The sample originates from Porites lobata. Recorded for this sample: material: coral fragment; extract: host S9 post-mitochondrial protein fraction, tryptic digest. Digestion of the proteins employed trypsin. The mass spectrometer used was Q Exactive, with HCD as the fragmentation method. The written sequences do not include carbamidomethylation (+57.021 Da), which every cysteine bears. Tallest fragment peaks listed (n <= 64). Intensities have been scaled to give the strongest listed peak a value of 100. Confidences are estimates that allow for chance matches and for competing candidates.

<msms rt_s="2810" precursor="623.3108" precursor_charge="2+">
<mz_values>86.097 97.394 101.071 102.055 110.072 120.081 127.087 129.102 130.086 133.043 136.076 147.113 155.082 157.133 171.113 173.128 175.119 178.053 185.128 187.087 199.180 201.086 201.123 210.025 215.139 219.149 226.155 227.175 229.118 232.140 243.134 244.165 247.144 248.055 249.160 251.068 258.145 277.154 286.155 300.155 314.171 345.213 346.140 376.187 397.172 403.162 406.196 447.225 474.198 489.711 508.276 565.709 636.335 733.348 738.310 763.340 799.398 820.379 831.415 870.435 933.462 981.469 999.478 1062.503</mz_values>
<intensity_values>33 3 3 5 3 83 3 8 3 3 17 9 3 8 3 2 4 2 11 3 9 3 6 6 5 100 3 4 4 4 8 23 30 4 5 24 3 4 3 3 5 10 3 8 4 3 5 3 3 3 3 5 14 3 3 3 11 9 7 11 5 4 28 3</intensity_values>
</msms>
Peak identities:
* 102.055 = imm(E)
* 120.081 = imm(F)
* 129.102 = y1-H2O
* 130.086 = y1-NH3
* 136.076 = imm(Y)
* 147.113 = y1
* 201.086 = internal EA
* 201.123 = internal VE-CO
* 219.149 = a2
* 226.155 = y2-H2O
* 229.118 = internal VE
* 244.165 = y2
* 247.144 = b2
* 300.155 = internal VEA
* 345.213 = y3
* 376.187 = b3
* 447.225 = b4
* 508.276 = y4
* 636.335 = y6
* 799.398 = y7
* 870.435 = y8
* 981.469 = y9-H2O
* 999.478 = y9
Interpretation: FVEAYGAYTPK
Conf.: 0.99
Modifications: none | Formula: C60H84N12O17 | Share of listed intensity explained: 63% | Cleavages seen: 8 of 10 | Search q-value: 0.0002 | Source protein: Uncharacterized protein (PLOB_00048554, A0ABN8PUV1) | Taxon: Porites lobata | Precursor neutral mass: 1244.607 Da